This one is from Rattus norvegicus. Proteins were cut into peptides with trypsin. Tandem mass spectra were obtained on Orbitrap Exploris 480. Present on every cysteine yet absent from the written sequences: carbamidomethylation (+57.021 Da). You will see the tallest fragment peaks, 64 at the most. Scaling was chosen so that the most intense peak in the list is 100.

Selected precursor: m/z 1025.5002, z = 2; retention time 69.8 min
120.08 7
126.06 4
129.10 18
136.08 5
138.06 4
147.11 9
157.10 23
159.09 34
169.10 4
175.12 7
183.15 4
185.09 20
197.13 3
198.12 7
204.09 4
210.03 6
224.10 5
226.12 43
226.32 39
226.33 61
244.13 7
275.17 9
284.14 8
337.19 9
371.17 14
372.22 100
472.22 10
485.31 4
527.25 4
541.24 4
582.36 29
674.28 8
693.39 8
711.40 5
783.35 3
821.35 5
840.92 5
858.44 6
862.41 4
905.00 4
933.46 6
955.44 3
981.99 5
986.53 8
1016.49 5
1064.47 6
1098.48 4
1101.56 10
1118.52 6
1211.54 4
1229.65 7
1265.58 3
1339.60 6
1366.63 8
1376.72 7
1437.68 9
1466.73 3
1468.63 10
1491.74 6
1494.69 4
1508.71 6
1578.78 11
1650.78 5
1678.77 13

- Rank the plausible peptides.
  SPWTSDFKDFQEPLPQK 0.99

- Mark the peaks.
  147.11 (y1) | 275.17 (y2) | 372.22 (y3) | 485.31 (y4) | 582.36 (y5) | 711.40 (y6) | 986.53 (y8) | 1101.56 (y9) | 1229.65 (y10) | 1376.72 (y11) | 1491.74 (y12) | 1578.78 (y13) | 933.46 (y15 2+) | 981.99 (y16 2+) | 185.09 (b2) | 371.17 (b3) | 472.22 (b4) | 674.28 (b6) | 821.35 (b7) | 1064.47 (b9) | 1211.54 (b10) | 1339.60 (b11) | 1468.63 (b12) | 783.35 (b13 2+) | 1678.77 (b14) | 129.10 (y1-H2O) | 693.39 (y6-H2O) | 541.24 (b5-H2O) | 157.10 (a2) | 1650.78 (a14) | 1016.49 (parent-H2O 2+) | 198.12 (int. PQ-CO) | 226.12 (int. PQ) | 244.13 (int. KD) | 284.14 (int. PW) | 120.08 (F immonium) | 159.09 (W immonium)